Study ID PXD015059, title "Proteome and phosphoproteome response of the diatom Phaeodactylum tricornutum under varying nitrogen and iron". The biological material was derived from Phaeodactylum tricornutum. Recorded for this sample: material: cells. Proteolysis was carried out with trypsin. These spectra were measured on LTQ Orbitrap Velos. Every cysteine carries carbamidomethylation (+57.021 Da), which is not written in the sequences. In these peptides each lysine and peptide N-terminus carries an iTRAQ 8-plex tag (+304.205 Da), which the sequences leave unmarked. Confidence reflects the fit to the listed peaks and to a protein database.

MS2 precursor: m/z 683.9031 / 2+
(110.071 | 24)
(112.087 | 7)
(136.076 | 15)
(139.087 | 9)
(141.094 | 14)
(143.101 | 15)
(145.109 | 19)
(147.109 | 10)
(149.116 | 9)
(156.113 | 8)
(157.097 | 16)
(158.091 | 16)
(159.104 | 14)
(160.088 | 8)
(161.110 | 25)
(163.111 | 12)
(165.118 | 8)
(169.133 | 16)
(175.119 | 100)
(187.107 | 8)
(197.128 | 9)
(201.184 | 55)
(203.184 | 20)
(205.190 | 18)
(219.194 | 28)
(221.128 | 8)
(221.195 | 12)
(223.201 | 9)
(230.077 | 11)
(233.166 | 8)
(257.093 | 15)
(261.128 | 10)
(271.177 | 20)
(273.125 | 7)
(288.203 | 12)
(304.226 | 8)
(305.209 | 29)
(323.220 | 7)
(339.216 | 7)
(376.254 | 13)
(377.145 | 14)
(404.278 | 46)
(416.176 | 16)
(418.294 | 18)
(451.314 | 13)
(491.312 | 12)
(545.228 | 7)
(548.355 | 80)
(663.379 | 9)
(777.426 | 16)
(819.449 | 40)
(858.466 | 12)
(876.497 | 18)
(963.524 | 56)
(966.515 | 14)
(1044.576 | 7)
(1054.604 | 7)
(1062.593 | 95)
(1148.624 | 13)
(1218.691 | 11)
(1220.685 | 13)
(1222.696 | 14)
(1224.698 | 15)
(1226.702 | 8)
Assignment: VSVNDFIIR
Confidence: 99%
Not ruled out: none
Mods: only the fixed ones
Elemental formula: C55[13C]7H103N16[15N]O17
Cleavages seen: 8 of 8
Measured neutral mass: 1365.792 Da
Residues whose order the peaks leave open: none
Ion assignments:
(110.071 | 24) ?
(112.087 | 7) immonium R-NH3
(136.076 | 15) ?
(139.087 | 9) ?
(141.094 | 14) ?
(143.101 | 15) ?
(145.109 | 19) ?
(147.109 | 10) ?
(149.116 | 9) ?
(156.113 | 8) ?
(157.097 | 16) ?
(158.091 | 16) y1-NH3
(159.104 | 14) ?
(160.088 | 8) ?
(161.110 | 25) ?
(163.111 | 12) ?
(165.118 | 8) ?
(169.133 | 16) ?
(175.119 | 100) y1
(187.107 | 8) int. SV
(197.128 | 9) ?
(201.184 | 55) ?
(203.184 | 20) ?
(205.190 | 18) ?
(219.194 | 28) ?
(221.128 | 8) ?
(221.195 | 12) ?
(223.201 | 9) ?
(230.077 | 11) int. ND
(233.166 | 8) ?
(257.093 | 15) ?
(261.128 | 10) ?
(271.177 | 20) y2-NH3
(273.125 | 7) ?
(288.203 | 12) y2
(304.226 | 8) ?
(305.209 | 29) ?
(323.220 | 7) ?
(339.216 | 7) ?
(376.254 | 13) ?
(377.145 | 14) int. NDF
(404.278 | 46) b1
(416.176 | 16) int. SVND
(418.294 | 18) ?
(451.314 | 13) ?
(491.312 | 12) b2
(545.228 | 7) ?
(548.355 | 80) y4
(663.379 | 9) y5
(777.426 | 16) y6
(819.449 | 40) b5
(858.466 | 12) ?
(876.497 | 18) y7
(963.524 | 56) y8
(966.515 | 14) b6
(1044.576 | 7) ?
(1054.604 | 7) ?
(1062.593 | 95) ?
(1148.624 | 13) ?
(1218.691 | 11) ?
(1220.685 | 13) ?
(1222.696 | 14) ?
(1224.698 | 15) ?
(1226.702 | 8) ?